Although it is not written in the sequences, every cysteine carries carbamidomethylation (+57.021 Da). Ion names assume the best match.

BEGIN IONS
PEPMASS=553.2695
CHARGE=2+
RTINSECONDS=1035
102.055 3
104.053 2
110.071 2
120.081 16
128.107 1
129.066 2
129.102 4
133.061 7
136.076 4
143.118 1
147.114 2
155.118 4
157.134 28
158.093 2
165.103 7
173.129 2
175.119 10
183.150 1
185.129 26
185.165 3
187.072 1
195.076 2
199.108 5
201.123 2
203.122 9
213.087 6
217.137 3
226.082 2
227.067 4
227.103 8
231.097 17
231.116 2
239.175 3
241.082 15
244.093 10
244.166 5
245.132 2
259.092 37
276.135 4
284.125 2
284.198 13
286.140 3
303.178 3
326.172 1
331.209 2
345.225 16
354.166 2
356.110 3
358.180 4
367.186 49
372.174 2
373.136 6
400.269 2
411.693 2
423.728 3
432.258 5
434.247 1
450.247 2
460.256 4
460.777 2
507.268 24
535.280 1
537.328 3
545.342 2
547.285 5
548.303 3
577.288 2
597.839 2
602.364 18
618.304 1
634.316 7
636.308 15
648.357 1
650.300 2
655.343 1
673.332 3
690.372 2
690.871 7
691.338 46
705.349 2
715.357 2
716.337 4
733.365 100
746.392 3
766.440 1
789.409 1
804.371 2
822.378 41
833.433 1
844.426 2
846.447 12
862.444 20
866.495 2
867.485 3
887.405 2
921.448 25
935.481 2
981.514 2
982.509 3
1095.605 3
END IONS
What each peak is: {"175.119": "y1", "331.209": "y3", "432.258": "y4", "545.342": "y5", "602.364": "y6", "862.444": "y8", "244.093": "b2", "373.136": "b3", "158.093": "y1-17", "226.082": "b2-18", "227.067": "b2-17", "356.110": "b3-17", "102.055": "immonium E", "104.053": "immonium M"}
Top hit: DQEMGLTGVR (prob. 90%); or EELPEGFQR picked at isotope +1 (prob. 5%)
Modified residues: none
Elemental formula: C44H76N14O17S
Explained intensity: 12%
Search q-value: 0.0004
From protein: Elongation factor G 2 (fusA2, Q9KPM5)
Protein's organism: Vibrio cholerae
Measured neutral mass: 1104.524 Da
Residues the ladder does not order: D1-Q2, G8-V9
Probably mixed in: AIVMGSSDGLR (2+, m/z 553.29): b2 185.129, b3 284.198, y3 345.225, y4 460.256, y5 547.285, y6 634.316, y7 691.338, y8 822.378, y9 921.448

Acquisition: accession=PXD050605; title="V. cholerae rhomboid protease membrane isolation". The origin of the sample is Vibrio cholerae O1 biovar El Tor str. N16961. Recorded for this sample: strain: N16961; material: membrane fraction; fraction: gel band 10. Digest: trypsin. MS instrument: Orbitrap Fusion Lumos.